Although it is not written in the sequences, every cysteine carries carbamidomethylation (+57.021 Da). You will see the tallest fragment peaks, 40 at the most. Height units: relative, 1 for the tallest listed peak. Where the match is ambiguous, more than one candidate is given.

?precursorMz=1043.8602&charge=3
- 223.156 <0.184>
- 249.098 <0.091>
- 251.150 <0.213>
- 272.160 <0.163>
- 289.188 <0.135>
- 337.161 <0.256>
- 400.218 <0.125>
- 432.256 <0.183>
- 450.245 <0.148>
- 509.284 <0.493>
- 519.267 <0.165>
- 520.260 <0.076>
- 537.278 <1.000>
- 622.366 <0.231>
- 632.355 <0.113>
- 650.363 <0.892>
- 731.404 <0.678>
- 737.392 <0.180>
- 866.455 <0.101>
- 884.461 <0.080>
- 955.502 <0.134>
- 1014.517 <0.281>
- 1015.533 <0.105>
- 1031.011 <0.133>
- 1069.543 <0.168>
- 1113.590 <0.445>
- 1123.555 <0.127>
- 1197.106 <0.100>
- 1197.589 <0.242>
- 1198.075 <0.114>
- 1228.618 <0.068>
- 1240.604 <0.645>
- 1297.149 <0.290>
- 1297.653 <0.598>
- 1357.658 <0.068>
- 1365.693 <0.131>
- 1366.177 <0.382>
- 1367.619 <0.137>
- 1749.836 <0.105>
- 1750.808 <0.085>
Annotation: y3 +KER (432.26), y6 +AVE (731.40), y9 +PAD (1014.52), y10 +V (1113.59), y11 +D (1228.62), y12 +E (1357.66), y18(2+) (1031.01), y20(2+) +AN (1123.56), y22(2+) +SF (1240.60), y23(2+) +I (1297.15), b3 +SIA (272.16), b4 +Q (400.22), b5 +H (537.28), b6 +I (650.36), b7 +S (737.39), b8 +F (884.46), b9 +A (955.50), b10 +N (1069.54), b5-H2O (519.27), b6-H2O (632.36), b8-H2O (866.46), a5 (509.28), a6 (622.37), int HI-CO (223.16), int HI (251.15), int AQH (337.16), int IAQH (450.25), y23(2+)+i (1297.65)
Likeliest peptide: SIAQHISFANPSYLSREDVPADAVEKER
Match confidence: secure
Other candidates: none
Chemical formula: C136H213N39O46
Calculated monoisotopic mass: 3128.5527 Da
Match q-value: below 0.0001
Source protein: Translation elongation factor Ts (tsf, A0ACD4B1G6)
Location: 180-207
Observed mass: 3128.559 Da

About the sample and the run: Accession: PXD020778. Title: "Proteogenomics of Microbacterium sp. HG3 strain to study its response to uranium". The origin of the sample is Microbacterium sp. The enzyme used for digestion was trypsin. Spectra were acquired on Q Exactive HF.